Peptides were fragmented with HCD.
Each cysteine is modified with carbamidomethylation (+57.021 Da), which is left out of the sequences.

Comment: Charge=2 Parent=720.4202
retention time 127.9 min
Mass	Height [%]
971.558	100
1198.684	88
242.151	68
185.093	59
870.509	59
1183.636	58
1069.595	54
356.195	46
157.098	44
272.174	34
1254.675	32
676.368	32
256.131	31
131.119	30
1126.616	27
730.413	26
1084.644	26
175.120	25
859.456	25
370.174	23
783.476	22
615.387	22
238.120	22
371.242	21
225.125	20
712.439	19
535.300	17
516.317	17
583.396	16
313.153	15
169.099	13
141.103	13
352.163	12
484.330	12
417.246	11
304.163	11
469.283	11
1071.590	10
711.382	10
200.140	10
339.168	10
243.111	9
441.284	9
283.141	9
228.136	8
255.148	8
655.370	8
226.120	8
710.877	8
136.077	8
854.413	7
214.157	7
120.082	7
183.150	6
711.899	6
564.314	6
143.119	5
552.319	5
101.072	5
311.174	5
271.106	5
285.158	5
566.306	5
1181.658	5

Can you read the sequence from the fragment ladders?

Precursor at m/z 720.4202 and 2+, hence neutral mass 1438.826 Da.

In the y series, reading runs from the C-terminus and begins at water plus a proton (19.018):
y1 175.120: +156.102 = R
y2 272.174: +97.054 = P
y3 371.242: +99.068 = V
y4 484.330: +113.088 = L/I
y5 583.396: +99.066 = V
y6 712.439: +129.043 = E
y7 783.476: +71.037 = A
y8 870.509: +87.033 = S
y9 971.558: +101.049 = T
y10 1084.644: +113.086 = L/I
y11 1198.684: +114.040 = N
Delta (MH+ - last y): 241.15 = perhaps L/I + Q (order unknown)

b ions read from the N-terminal end; the starting point is a proton (1.007):
b2 242.151: +241.144 = perhaps L/I + Q (order unknown)
b3 356.195: +114.044 = N
b4 469.283: +113.088 = L/I
b ion 1069.595: +600.312 = an unread stretch
From the last b ion to the whole peptide (MH+, less water): 352.23 = an unread stretch

What the steps support is (241.144 Da)NLTSAEVLVPR; they leave the rest open. L is written for L/I.

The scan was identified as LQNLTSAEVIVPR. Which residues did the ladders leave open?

LQ accounts for the 241.144 gap (calc. 241.143).
Peptide mass: 1438.814 Da (calculated).

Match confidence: near certain
Annotated peaks: {"imm. Q": 101.072, "y1": 175.120, "int(NL-CO)": 200.140, "a2": 214.157, "b2-NH3": 225.125, "int(NL)": 228.136, "b2": 242.151, "int(QN)": 243.111, "y2-NH3": 255.148, "y2": 272.174, "b3-NH3": 339.168, "b3": 356.195, "y3": 371.242, "a4": 441.284, "b4": 469.283, "y4": 484.330, "b5-H2O": 552.319, "y5": 583.396, "parent-NH3 2+": 711.899, "y6": 712.439, "y7": 783.476, "y8": 870.509, "y9": 971.558, "b10": 1069.595, "y10": 1084.644, "y11-NH3": 1181.658, "y11": 1198.684}
Further peaks fit a co-eluting peptide: SPAGGPLEDVVIER, 2+, precursor 719.89. Ions: b2 185.093, b3 256.131, y2 304.163, b4 313.153, b5 370.174, y3 417.246, y4 516.317, y5 615.387, y6 730.413, y7 859.456, y10 1126.616, y11 1183.636, y12 1254.675